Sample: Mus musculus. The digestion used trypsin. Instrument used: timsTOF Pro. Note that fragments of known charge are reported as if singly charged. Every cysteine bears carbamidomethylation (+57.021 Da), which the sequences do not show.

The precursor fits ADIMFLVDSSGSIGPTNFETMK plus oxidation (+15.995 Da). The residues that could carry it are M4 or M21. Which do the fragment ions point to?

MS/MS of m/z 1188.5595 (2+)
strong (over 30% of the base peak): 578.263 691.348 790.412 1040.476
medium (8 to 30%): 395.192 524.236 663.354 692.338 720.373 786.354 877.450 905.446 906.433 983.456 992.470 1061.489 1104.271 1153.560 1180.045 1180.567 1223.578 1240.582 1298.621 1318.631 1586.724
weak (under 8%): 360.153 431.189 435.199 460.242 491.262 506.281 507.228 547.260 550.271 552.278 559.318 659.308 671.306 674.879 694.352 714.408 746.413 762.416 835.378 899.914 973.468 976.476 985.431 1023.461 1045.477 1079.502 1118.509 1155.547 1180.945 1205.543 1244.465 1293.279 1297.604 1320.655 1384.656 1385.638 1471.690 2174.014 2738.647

Modification site M21, peptide ADIMFLVDSSGSIGPTNFETM(ox)K. The ion evidence from b6 at 691.348, b7 at 790.412 and y9 at 1040.476 matches a modified M21 and not a modification on M4.

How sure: secure
Peak assignments: 395.192 y3; 431.189 b4; 460.242 y4-CH4SO; 507.228 DIMF internal; 524.236 y4; 550.271 a5; 578.263 b5; 663.354 a6; 671.306 y5; 691.348 b6; 762.416 a7; 790.412 b7; 877.450 a8; 899.914 y17²⁺; 905.446 b8; 973.468 y18²⁺; 976.476 y9-CH4SO; 983.456 y8; 992.470 b9; 1023.461 y9-NH3; 1040.476 y9; 1061.489 b10-H2O; 1079.502 b10; 1118.509 b11-H2O; 1153.560 y10; 1180.045 p-NH3²⁺; 1205.543 b12-H2O; 1223.578 b12; 1240.582 y11; 1297.604 y12; 1318.631 b13-H2O; 1384.656 y13; 1471.690 y14; 1586.724 y15